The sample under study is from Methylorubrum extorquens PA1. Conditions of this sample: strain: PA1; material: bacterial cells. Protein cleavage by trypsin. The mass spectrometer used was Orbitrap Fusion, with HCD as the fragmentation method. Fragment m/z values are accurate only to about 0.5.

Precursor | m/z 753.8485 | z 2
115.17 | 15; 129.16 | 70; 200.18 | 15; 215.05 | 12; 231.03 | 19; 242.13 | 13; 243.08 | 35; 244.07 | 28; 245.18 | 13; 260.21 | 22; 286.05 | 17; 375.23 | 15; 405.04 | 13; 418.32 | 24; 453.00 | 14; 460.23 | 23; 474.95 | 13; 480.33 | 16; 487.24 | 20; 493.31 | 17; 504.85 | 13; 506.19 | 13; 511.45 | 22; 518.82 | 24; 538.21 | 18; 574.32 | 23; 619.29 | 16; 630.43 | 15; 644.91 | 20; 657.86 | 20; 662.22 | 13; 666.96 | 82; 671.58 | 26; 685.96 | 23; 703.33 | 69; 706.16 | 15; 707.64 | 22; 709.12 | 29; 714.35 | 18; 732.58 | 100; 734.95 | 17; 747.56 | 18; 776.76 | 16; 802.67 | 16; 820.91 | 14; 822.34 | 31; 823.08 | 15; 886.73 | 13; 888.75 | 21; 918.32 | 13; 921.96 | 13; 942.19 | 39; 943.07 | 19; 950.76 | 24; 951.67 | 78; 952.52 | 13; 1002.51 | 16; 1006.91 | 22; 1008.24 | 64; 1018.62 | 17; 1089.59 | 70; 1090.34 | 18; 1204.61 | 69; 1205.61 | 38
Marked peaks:
- 460.23: y4
- 574.32: y5
- 703.33: y6
- 1002.51: y9
- 1089.59: y10
- 1204.61: y11
- 418.32: b3
- 487.24: b4-H2O
- 666.96: y12²⁺ or b12²⁺
- 1205.61: y11 M+1
Match: (+43.01)-MKDSEAVENAVDR
How sure: 0.75
Lower-ranked matches: MK(+43.01)DSEAVENAVDR (prob. 0.10); something else (prob. 0.15)
Precursor neutral mass: 1505.682 Da